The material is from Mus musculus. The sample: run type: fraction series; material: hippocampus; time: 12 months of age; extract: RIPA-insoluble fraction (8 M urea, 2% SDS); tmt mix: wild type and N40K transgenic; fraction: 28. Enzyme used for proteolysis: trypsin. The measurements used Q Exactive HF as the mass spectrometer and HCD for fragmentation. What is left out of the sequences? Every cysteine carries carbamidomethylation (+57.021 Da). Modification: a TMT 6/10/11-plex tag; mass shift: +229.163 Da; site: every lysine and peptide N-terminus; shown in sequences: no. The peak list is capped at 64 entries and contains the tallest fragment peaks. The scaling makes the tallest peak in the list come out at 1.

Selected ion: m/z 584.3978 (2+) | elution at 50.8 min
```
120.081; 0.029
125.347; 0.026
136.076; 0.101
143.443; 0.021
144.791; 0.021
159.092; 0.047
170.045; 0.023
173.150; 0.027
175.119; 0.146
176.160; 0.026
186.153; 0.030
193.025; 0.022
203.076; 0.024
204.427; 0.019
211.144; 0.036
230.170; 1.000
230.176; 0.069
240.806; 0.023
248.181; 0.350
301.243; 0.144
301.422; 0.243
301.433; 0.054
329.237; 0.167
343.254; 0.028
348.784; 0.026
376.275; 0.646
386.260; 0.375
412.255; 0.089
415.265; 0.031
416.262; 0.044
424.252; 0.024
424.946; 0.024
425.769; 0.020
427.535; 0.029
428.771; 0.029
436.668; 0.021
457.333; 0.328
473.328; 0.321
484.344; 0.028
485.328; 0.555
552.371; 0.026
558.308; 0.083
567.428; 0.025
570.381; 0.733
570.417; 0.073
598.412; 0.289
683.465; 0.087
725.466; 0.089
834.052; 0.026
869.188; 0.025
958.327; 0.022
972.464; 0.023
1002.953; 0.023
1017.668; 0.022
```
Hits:
  VGVIPPK, firm
Formula: C50[13C]8H100N10[15N]2O12; Monoisotopic mass: 1166.7793 Da; Share of listed intensity explained: 70%; Bonds covered: 6 of 6; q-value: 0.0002; Measured neutral mass: 1166.781 Da; Order not shown by the fragments: none
Peak identities: 376.275 -> y1, 473.328 -> y2, 570.381 -> y3, 683.465 -> y4, 329.237 -> b1, 386.260 -> b2, 485.328 -> b3, 598.412 -> b4, 552.371 -> y3-18, 301.243 -> a1, 457.333 -> a3, 570.417 -> a4, 211.144 -> int(IP), 230.170 -> intact tag